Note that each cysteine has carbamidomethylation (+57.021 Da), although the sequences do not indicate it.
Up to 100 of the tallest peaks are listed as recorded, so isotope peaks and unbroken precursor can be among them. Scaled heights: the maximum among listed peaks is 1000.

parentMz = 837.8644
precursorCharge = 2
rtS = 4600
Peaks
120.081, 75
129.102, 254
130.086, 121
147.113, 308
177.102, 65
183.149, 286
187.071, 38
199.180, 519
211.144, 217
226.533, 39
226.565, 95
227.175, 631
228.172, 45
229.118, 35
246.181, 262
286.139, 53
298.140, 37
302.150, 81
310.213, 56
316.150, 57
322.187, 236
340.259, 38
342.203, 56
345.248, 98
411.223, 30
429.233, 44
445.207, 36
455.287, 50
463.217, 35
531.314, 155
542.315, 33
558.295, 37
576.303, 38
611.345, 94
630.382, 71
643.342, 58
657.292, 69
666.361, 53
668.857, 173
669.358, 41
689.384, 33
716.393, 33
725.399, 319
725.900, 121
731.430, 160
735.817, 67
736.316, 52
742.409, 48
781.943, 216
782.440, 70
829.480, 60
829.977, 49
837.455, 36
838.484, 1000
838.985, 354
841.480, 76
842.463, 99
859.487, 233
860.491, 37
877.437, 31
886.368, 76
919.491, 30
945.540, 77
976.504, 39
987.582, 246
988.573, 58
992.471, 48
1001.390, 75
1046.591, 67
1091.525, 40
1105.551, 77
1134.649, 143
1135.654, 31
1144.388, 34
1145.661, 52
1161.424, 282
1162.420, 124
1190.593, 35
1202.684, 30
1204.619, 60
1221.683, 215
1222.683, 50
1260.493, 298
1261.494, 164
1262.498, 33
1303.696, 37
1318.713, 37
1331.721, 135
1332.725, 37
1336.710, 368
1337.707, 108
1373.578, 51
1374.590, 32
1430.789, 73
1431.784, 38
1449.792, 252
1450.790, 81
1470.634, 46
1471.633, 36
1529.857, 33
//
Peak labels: y(2) +FR (322.187), y(5) +YGD (657.292), y(7) +ND (886.368), y(8) +D (1001.390), y(9) +C (1161.424), y(10) +V (1260.493), y(11) +I (1373.578), y(12) +P (1470.634), y(12) 2+ (735.817), b(3) +GFP (302.150), y(9)-NH3 (1144.388), a(2) (177.102), imm F (120.081), y(12) 2+ isotope (736.316), y(9) isotope (1162.420), y(10) isotope (1261.494), y(10) 2nd isotope (1262.498), y(11) isotope (1374.590), y(12) isotope (1471.633)
Assignment: GFPIVCDNDYGDFR, almost certain
Modified residues: only the fixed ones; Elemental formula: C74H103N19O24S; Theoretical neutral mass: 1673.7144 Da; Error: -0.1 ppm; Intensity explained: 16%; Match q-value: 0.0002; Organism: Fervidobacterium pennivorans; Neutral mass: 1673.714 Da; Order taken from the database: G1-F2, N8-D9, Y10-D12, F13-R14
Likely interfering peptide: ILIDSFKQTVGEVVK, charge 2, m/z 838.49; its peaks: y(1) (147.113), b(2) (227.175), y(2) (246.181), b(3) (340.259), y(3) (345.248), b(4) (455.287), y(5) (531.314), b(5) (542.315), y(6) (630.382), b(6) (689.384), y(7) (731.430), y(8) (859.487), b(8) (945.540), y(9) (987.582), b(9) (1046.591), y(10) (1134.649), b(10) (1145.661), b(11) (1202.684), y(11) (1221.683), b(12) (1331.721), y(12) (1336.710), b(13) (1430.789), y(13) (1449.792), b(14) (1529.857)

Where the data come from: The analysed material came from Fervidobacterium pennivorans DSM 9078. Conditions of this sample: strain: DSM 9078; genome: CP003260. Digestion protease: trypsin. Measured on Orbitrap Exploris 480.